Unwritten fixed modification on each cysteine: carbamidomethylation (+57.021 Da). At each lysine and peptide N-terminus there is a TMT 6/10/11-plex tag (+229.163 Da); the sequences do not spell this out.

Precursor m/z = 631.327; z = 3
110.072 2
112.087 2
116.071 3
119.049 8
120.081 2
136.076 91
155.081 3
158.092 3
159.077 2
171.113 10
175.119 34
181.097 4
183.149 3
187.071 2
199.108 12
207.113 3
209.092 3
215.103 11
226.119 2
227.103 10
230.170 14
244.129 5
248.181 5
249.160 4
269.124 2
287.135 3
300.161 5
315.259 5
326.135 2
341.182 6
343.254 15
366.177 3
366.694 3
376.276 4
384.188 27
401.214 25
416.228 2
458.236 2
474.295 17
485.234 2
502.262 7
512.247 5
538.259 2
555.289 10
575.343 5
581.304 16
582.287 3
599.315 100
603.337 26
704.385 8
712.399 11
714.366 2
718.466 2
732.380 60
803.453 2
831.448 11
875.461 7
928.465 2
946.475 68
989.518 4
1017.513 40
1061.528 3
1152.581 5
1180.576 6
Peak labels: 175.119: y1, 401.214: y3, 502.262: y4, 599.315: y5, 300.161: y5²⁺, 712.399: y6, 875.461: y7, 1061.528: y9, 343.254: b1, 474.295: b2, 603.337: b3, 732.380: b4, 831.448: b5, 946.475: b6, 1017.513: b7, 1180.576: b8, 158.092: y1-NH3, 287.135: y2-NH3, 384.188: y3-NH3, 485.234: y4-NH3, 581.304: y5-H2O, 582.287: y5-NH3, 714.366: b4-H2O, 928.465: b6-H2O, 315.259: a1, 575.343: a3, 704.385: a4, 803.453: a5, 989.518: a7, 1152.581: a8, 159.077: DA-CO internal, 171.113: PT-CO internal, 181.097: PT-H2O internal, 187.071: DA internal, 199.108: PT internal, 209.092: PE-H2O internal, 215.103: VD internal, 227.103: PE internal, 112.087: imm(R-NH3), 136.076: imm(Y), 230.170: whole tag
Interpretation: LMEEVDAYIPTPER - firm
Mods: only the fixed ones | Formula: C81[13C]4H135N18[15N]O27S | Intensity explained: 89% | Backbone bonds with an ion: 12 of 13 | From protein: Elongation factor Tu (tuf, P33171) | Position in protein: 202-215 | Species: Synechococcus elongatus | Measured neutral mass: 1890.959 Da | Order not shown by the fragments: P12-E13

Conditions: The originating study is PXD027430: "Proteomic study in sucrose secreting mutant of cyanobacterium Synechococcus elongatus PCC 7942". Species: Synechococcus elongatus PCC 7942 = FACHB-805. Sample details: strain: PCC 7942. The digesting enzyme was trypsin. The instrument used was Q Exactive HF.